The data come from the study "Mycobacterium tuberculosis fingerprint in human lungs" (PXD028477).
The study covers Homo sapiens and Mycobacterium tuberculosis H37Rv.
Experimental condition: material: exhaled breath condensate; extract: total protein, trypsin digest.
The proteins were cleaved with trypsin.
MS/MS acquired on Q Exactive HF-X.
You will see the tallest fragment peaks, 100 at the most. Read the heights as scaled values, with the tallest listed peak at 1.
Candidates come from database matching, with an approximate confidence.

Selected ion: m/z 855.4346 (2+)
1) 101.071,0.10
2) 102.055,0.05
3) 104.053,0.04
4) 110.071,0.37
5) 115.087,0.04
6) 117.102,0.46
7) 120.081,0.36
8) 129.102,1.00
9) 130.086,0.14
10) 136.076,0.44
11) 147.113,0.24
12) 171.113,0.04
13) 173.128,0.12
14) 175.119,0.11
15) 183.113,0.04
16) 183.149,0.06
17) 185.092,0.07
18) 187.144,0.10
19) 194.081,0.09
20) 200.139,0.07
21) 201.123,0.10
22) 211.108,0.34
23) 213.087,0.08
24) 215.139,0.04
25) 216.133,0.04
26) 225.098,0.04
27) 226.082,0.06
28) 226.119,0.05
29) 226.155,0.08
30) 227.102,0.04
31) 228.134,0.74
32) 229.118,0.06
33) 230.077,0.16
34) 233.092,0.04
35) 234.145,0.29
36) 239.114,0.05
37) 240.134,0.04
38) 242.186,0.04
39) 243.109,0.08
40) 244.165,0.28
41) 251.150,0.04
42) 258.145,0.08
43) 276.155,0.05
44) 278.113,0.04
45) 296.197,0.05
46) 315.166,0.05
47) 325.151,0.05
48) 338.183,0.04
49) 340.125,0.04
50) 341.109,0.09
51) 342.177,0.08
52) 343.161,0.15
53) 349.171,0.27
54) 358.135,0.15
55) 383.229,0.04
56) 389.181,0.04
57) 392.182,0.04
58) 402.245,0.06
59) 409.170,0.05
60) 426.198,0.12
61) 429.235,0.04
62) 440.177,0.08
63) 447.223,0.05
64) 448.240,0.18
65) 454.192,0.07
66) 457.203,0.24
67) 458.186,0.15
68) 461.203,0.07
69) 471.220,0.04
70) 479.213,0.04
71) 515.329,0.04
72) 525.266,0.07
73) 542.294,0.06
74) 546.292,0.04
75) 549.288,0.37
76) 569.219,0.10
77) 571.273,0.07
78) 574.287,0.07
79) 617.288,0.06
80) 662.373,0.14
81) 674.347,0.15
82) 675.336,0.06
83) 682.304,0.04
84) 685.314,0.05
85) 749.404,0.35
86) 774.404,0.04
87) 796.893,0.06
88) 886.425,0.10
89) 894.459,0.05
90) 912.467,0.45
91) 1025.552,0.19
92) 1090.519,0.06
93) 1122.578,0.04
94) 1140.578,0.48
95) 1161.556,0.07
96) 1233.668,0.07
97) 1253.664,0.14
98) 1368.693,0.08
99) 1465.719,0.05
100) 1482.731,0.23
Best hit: VQNDIDIYSLTVDSK (0.99)
Error: +1.6 ppm
Bonds covered: 13 of 14
Protein's organism: Bos taurus
Neutral mass: 1708.855 Da
Residues the ladder does not order: V1-Q2
Explained peaks: 147.113 (y1 +K), 234.145 (y2 +S), 349.171 (y3 +D), 448.240 (y4 +V), 549.288 (y5 +T), 662.373 (y6 +L), 749.404 (y7 +S), 912.467 (y8 +Y), 1025.552 (y9 +I), 1140.578 (y10 +D), 1253.664 (y11 +I), 1368.693 (y12 +D), 1482.731 (y13 +N), 228.134 (b2 +VQ), 342.177 (b3 +N), 457.203 (b4 +D), 685.314 (b6 +ID), 129.102 (y1-H2O), 130.086 (y1-NH3), 216.133 (y2-H2O), 894.459 (y8-H2O), 796.893 (y14-H2O²⁺), 211.108 (b2-NH3), 325.151 (b3-NH3), 440.177 (b4-NH3), 200.139 (a2), 173.128 (SL-CO internal), 183.113 (SL-H2O internal), 187.144 (LT-CO internal), 201.123 (SL internal), 215.139 (LT internal), 229.118 (DI internal), 230.077 (ND internal), 243.109 (QN internal), 343.161 (NDI internal), 358.135 (QND internal), 392.182 (DIY internal), 429.235 (LTVD internal), 458.186 (NDID internal), 471.220 (QNDI internal), 479.213 (DIYS internal), 101.071 (immonium Q), 136.076 (immonium Y)